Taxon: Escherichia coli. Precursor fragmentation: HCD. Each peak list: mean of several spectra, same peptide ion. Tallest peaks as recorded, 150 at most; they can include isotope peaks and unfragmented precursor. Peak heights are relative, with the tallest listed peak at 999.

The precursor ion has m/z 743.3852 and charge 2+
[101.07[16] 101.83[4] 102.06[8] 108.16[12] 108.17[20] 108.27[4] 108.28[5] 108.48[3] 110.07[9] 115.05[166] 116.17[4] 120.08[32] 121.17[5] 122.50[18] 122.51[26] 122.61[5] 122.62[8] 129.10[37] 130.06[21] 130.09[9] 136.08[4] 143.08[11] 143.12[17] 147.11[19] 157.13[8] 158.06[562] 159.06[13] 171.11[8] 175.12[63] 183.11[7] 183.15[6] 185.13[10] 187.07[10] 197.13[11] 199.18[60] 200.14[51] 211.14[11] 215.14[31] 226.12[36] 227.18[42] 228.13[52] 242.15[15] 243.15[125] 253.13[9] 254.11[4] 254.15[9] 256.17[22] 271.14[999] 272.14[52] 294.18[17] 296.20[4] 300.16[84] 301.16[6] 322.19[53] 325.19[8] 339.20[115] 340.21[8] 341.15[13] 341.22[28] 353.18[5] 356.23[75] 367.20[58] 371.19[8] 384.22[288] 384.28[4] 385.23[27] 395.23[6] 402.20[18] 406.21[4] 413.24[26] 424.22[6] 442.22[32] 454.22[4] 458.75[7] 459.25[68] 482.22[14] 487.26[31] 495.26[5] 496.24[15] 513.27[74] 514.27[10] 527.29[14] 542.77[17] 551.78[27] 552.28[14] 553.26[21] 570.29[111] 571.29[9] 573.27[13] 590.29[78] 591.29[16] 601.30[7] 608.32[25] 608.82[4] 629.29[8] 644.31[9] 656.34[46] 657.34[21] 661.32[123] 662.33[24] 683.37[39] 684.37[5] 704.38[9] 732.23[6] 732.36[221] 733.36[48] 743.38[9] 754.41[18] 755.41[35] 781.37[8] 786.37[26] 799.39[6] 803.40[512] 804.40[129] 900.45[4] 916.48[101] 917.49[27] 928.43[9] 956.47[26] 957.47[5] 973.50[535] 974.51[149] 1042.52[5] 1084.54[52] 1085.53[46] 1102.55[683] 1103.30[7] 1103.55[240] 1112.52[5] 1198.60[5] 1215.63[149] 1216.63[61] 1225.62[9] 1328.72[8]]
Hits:
* [Carbamyl]-NLIEGIAAAMHFR: 0.99
Mods: carbamylation on the N-terminus
Formula: C65H104N20O18S
Calculated mass: 1484.7558 Da
Source protein: Mannitol-1-phosphate 5-dehydrogenase (mtlD, P09424)
Position in protein: 323-335
Protein's organism: Escherichia coli
Fragment ions:
102.06: immonium E
110.07: immonium H
120.08: immonium F
130.06: a1+
143.08: internal AA
143.12: internal GI-CO
157.13: internal IA-CO
158.06: b1+
159.06: b1+ isotope
171.11: internal GI
175.12: y1+
185.13: internal IA
187.07: internal EG
199.18: internal LI-CO
227.18: internal LI
242.15: internal GIA
243.15: a2+
253.13: b2-H2O+
254.11: b2-NH3+
256.17: internal IAA
271.14: b2+
272.14: b2+ isotope
300.16: internal IEG
301.16: internal IEG isotope
322.19: y2+
356.23: a3+
367.20: b3-NH3+
371.19: internal EGIA
384.22: b3+
385.23: b3+ isotope
402.20: y7++
413.24: internal LIEG
442.22: y3-NH3+
458.75: y8++
459.25: y3+
487.26: y9++
495.26: b4-H2O+
496.24: b4-NH3+
513.27: b4+
514.27: b4+ isotope
542.77: y10-H2O++
551.78: y10++
552.28: y10++ isotope
553.26: b5-NH3+
570.29: b5+
571.29: b5+ isotope
590.29: y4+
591.29: y4+ isotope
608.32: y11++
608.82: y11++ isotope
661.32: y5+
662.33: y5+ isotope
683.37: b6+
684.37: b6+ isotope
732.36: y6+
733.36: y6+ isotope
743.38: p++
754.41: b7+
786.37: y7-NH3+
803.40: y7+
804.40: y7+ isotope
916.48: y8+
917.49: y8+ isotope
956.47: y9-NH3+
957.47: y9-NH3+ isotope
973.50: y9+
974.51: y9+ isotope
1084.54: y10-H2O+
1085.53: y10-H2O+ isotope
1102.55: y10+
1103.55: y10+ isotope
1198.60: y11-NH3+
1215.63: y11+
1216.63: y11+ isotope
1328.72: y12+